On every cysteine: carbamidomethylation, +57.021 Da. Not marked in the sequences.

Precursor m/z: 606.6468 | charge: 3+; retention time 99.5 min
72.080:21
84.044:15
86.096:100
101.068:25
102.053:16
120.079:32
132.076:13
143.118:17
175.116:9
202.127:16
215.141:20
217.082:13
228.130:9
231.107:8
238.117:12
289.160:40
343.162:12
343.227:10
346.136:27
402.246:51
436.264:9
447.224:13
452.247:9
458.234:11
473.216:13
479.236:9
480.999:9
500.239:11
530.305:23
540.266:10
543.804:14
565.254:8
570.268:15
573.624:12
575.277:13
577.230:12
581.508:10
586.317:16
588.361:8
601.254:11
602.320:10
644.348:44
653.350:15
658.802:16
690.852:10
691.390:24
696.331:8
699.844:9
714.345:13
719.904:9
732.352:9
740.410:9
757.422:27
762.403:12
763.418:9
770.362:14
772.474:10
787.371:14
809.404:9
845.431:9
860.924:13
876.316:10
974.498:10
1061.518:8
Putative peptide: EFSPASLLSELNQIGGR
How sure: 90%
Close rivals: none found
Modified residues: none; Molecular formula: C79H128N22O27; Monoisotopic mass: 1816.9319 Da; Explained intensity: 48%; Backbone bonds with an ion: 8 of 16; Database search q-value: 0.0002; From protein: argininosuccinate synthase (L484_002180, W9S1K2); Location: 246-262
Ions assigned: 86.096 is L/I immonium | 402.246 is y4 | 644.348 is y6 | 289.160 is y3 | 120.079 is F immonium | 346.136 is b3-H2O | 757.422 is y7 | 530.305 is y5 | 102.053 is a1 | 84.044 is E-H2O immonium | 543.804 is y10²⁺ | 217.082 is internal SE | 714.345 is b7-H2O | 762.403 is y15-H2O²⁺ | 343.162 is internal SPAS | 601.254 is b6-H2O | 740.410 is y7-NH3 | 732.352 is b7 | 845.431 is b8 | 175.116 is y1 | 1061.518 is b10

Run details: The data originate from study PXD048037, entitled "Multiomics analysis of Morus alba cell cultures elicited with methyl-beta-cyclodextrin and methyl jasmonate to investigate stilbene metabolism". The origin of the sample is Morus alba. Sample details: material: suspension culture cells; extract: total protein, phenol extraction, tryptic digest. For digestion, trypsin was used. Peptides were fragmented with CID and the spectra were recorded on 6550 iFunnel Q-TOF LC/MS.